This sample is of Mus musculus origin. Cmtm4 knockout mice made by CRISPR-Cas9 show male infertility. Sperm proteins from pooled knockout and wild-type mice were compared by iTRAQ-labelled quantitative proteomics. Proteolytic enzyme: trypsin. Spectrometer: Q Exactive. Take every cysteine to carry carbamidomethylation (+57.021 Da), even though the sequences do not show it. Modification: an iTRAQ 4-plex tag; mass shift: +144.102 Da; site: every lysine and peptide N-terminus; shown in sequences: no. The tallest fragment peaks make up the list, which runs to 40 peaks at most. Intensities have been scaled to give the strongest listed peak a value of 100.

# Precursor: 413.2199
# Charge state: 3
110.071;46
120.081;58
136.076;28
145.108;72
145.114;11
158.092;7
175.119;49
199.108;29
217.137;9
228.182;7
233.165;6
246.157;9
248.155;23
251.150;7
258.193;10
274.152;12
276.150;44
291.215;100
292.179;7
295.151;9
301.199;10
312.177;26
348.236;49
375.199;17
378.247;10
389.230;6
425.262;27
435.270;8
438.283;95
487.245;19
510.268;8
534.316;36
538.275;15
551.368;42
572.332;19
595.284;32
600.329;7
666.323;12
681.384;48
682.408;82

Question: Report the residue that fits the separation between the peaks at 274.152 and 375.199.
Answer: Difference 101.047, in line with threonine (T) (residue mass 101.048).

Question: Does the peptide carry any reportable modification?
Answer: The answer is no.

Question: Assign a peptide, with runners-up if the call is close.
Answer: ETYGAFLHR
Certainty: 0.99

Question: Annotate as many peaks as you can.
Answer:
110.071,immonium H
120.081,immonium F
136.076,immonium Y
145.108,whole tag
158.092,y1-NH3
175.119,y1
246.157,a1
274.152,b1
295.151,y2-NH3
312.177,y2
375.199,b2
425.262,y3
510.268,a3
572.332,y4
595.284,b4
666.323,b5

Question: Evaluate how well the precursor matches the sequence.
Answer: Against the calculated m/z of 413.2197, the error is +0.5 ppm.

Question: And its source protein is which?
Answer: Exocyst complex component 7 (Exoc7, O35250), residues 656 to 664 (other genes whose proteins hold it: 1).

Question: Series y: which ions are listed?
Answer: y1, y2, y3 and y4.

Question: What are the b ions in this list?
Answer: b1, b2, b4 and b5.